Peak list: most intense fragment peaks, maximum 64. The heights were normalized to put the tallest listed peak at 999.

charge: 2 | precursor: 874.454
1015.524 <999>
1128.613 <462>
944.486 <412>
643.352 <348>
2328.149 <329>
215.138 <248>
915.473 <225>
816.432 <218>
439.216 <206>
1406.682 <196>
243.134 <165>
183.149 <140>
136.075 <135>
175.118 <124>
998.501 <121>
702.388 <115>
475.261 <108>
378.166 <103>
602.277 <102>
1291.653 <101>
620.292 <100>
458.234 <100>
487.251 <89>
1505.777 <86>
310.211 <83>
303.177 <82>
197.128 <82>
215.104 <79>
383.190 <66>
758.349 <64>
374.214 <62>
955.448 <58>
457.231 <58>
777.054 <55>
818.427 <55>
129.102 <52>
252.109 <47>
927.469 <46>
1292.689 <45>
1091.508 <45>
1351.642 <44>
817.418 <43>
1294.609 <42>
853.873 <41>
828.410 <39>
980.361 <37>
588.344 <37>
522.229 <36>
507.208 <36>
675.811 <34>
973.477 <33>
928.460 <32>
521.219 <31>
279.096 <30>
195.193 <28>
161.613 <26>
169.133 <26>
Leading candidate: EIVDYLAQNNLTAQR (high, 99%)
Modified residues: none
Monoisotopic mass: 1746.8901 Da
Matched intensity: 62%
Bond coverage: 12 of 14
Protein match: Peptidyl-prolyl cis-trans isomerase (SAMN05444388_102578, A0A1M5JKE0)
Location: 34-48
Organism: Flavobacterium johnsoniae
Residues whose order the peaks leave open: E1-I2, V3-D4
Peak identities: [(136.075, "Imm-Y"), (175.118, "y(1)"), (215.104, "int VD"), (215.138, "a(2)"), (243.134, "b(2)"), (279.096, "int DY"), (303.177, "y(2)"), (374.214, "y(3)"), (378.166, "int VDY"), (439.216, "b(4)-H2O"), (457.231, "b(4)"), (458.234, "y(4)-NH3"), (475.261, "y(4)"), (588.344, "y(5)"), (602.277, "b(5)-H2O"), (620.292, "b(5)"), (702.388, "y(6)"), (816.432, "y(7)"), (927.469, "y(8)-NH3"), (944.486, "y(8)"), (998.501, "y(9)-NH3"), (1015.524, "y(9)"), (1128.613, "y(10)"), (1505.777, "y(13)")]

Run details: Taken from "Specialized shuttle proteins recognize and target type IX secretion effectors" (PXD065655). Taxon: Flavobacterium johnsoniae. Proteins were subjected to digestion with trypsin. Measured on Q Exactive Plus. Multiply charged fragments may be listed at their singly charged m/z, since the data were charge-deconvoluted.